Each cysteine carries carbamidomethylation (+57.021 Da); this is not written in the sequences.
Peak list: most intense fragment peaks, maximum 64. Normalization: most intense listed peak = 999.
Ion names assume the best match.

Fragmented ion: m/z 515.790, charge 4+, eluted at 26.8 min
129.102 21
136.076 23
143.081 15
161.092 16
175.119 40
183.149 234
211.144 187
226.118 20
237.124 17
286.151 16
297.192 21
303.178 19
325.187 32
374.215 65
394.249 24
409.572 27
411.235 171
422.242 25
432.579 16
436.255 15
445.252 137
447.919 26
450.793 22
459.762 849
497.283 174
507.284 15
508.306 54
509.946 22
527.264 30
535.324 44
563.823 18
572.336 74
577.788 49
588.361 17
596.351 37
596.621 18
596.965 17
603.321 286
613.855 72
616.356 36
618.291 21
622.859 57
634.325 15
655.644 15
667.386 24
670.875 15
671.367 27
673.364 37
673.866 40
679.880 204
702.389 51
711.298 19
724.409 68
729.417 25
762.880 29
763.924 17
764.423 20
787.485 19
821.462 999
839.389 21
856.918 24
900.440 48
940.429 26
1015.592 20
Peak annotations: 175.119: y1+, 303.178: y2+, 374.215: y3+, 445.252: y4+, 603.321: y6+, 702.389: y7+, 129.102: b2++, 394.249: b6++, 450.793: b7++, 508.306: b8++, 572.336: b9++, 622.859: b10++, 679.880: b11++, 729.417: b12++, 286.151: y2-NH3+, 563.823: b9-NH3++, 613.855: b10-H2O++, 670.875: b11-H2O++, 671.367: b11-NH3++, 763.924: b13-H2O++, 764.423: b13-NH3++
Top hit: KKRNFILDQTNVSAAAQR (99%)
Mods: none
Elemental formula: C88H150N30O27
Monoisotopic mass: 2059.1287 Da
Cleavages seen: 12 of 17
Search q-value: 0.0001
Protein match: Heterogeneous nuclear ribonucleoprotein U (HNRNPU, Q00839)
Residues: 573-590
Species: Homo sapiens
Neutral mass: 2059.131 Da
Order not fixed by the main ion series: R3-I6, S13-A14
Another precursor seems to contribute: LPPGAVPPGAR (2+), giving 211.144: b2+, 436.255: b5+, 497.283: y5+, 535.324: b6+, 596.351: y6+, 667.386: y7+, 724.409: y8+, 821.462: y9+

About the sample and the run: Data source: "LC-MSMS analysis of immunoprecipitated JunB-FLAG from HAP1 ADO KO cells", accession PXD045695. Sampled organism(s): Homo sapiens. The proteins had been digested by trypsin. These are HCD spectra acquired on Orbitrap Eclipse.